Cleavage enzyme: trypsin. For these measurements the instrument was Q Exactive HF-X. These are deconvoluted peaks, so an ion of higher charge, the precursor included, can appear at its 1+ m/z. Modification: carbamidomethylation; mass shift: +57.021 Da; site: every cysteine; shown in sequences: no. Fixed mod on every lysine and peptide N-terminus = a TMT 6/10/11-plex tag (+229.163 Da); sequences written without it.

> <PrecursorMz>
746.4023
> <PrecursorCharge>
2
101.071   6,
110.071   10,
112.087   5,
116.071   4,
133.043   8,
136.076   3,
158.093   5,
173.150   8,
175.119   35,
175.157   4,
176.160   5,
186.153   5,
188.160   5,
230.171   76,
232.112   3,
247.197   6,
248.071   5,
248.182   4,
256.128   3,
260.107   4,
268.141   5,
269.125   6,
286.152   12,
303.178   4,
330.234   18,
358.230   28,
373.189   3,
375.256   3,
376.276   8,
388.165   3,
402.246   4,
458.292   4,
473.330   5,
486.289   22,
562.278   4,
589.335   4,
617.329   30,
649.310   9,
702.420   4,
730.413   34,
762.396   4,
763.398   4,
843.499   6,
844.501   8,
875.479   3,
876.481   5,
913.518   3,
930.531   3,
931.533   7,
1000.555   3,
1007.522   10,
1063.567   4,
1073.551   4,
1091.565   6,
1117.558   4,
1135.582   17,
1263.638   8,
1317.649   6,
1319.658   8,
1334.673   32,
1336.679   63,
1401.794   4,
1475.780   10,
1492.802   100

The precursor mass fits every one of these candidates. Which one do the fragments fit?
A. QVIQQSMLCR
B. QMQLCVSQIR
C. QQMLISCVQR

C, i.e. QQMLISCVQR.

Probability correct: 0.99
Identified fragments:
230.171 cleaved tag
175.119 y1
730.413 b4
617.329 b3
358.230 b1
486.289 b2
330.234 a1
286.152 y2-NH3
649.310 y5
133.043 imm(C(cam))
843.499 b5
101.071 imm(Q)
112.087 imm(R-NH3)
158.093 y1-NH3
458.292 a2
589.335 a3
402.246 y3
1117.558 y9-NH3
303.178 y2
562.278 y4
702.420 a4
762.396 y6
930.531 b6
373.189 y6-NH3++
875.479 y7
388.165 int. CVQ